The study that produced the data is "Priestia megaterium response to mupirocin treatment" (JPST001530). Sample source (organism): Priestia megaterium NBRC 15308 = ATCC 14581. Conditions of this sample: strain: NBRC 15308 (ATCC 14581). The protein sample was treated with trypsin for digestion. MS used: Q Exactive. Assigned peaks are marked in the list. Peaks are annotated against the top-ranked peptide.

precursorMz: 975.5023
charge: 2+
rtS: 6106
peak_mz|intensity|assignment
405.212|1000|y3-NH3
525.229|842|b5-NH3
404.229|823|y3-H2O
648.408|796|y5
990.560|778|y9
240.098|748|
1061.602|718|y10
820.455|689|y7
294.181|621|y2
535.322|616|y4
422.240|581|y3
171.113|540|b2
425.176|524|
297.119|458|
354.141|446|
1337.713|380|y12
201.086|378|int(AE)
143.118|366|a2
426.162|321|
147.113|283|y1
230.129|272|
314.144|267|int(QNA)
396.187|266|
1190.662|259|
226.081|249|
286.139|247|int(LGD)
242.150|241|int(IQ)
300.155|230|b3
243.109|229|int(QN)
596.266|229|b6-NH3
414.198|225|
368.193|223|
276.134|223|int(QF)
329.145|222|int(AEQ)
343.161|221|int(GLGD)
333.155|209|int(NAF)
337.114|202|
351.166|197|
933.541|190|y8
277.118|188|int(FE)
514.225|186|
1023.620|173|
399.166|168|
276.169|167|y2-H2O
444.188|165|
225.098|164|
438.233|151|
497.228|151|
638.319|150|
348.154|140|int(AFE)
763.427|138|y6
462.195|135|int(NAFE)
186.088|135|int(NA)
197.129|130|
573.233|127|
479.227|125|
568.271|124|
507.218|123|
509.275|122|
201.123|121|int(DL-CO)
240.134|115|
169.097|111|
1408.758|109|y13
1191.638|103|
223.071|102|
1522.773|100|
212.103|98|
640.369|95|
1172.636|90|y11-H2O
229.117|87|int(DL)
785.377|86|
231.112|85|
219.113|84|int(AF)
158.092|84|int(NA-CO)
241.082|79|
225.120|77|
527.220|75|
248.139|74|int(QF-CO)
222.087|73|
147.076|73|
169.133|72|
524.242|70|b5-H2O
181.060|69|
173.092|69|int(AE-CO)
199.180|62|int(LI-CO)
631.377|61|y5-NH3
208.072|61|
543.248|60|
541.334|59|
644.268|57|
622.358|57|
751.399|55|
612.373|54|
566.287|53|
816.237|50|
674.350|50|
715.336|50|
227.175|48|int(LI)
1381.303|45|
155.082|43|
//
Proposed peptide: VAEQNAFEAGLGDLIQFK (confidence 98%)
PTMs: none; Calculated monoisotopic mass: 1948.9894 Da; Precursor mass error: +0.3 ppm; Matched intensity: 62%; Backbone bonds with an ion: 14 of 17; Protein's organism: Priestia megaterium